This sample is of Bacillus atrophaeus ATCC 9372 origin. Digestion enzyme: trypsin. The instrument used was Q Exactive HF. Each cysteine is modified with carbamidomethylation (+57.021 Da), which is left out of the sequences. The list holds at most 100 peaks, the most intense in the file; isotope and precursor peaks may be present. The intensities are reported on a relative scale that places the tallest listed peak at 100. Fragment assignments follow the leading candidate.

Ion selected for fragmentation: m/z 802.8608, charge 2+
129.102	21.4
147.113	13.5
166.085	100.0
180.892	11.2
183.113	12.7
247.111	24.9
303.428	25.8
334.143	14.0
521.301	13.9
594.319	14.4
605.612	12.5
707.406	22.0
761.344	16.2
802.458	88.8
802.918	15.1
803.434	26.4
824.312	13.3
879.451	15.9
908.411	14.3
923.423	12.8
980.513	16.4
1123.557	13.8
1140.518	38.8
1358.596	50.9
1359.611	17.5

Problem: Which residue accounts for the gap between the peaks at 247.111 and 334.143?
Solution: Taking the difference yields 87.032, in agreement with serine (S), residue mass 87.032.

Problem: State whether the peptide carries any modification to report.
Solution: Yes, modified as follows: oxidation on M2.

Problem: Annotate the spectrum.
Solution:
147.113,y1 +K
594.319,y6
707.406,y7 +L
879.451,y9 +GD
980.513,y10 +T
1140.518,y11 +C
1358.596,y13 +SM
247.111,b2 +VM(ox)
334.143,b3 +S
129.102,y1-H2O
183.113,b2-CH4SO

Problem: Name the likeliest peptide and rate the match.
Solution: VM(ox)SMCTGDLGFTAAK (0.99)

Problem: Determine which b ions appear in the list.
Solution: b2 and b3.

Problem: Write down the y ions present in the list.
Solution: y1, y6, y7, y9, y10, y11 and y13.

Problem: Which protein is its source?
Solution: Serine--tRNA ligase (serS, A0ABM5M3A6), residues 319 to 333.